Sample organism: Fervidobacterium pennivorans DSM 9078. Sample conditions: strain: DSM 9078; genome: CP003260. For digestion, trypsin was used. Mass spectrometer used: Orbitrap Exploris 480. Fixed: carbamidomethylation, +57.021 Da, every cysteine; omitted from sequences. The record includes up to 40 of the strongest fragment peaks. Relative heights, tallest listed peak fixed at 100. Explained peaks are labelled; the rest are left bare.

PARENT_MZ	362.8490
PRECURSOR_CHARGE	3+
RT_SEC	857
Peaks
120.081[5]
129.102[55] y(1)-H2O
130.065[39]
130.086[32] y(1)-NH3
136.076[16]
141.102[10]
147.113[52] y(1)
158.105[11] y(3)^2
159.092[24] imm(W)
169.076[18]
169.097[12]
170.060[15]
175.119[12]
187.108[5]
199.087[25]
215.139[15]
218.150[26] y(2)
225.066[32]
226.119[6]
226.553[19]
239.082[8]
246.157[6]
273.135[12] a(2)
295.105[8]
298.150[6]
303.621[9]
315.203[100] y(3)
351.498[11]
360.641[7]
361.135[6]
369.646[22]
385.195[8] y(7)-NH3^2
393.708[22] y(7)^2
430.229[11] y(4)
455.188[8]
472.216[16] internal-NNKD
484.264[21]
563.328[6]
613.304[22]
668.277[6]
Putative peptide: NWNNKDPAK (almost certain, 99%)
Monoisotopic mass: 1085.5254 Da; Mass error: -0.2 ppm; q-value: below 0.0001; Termini: one end was not made by the enzyme; Stretches of unproven order: N1-W2, N3-K5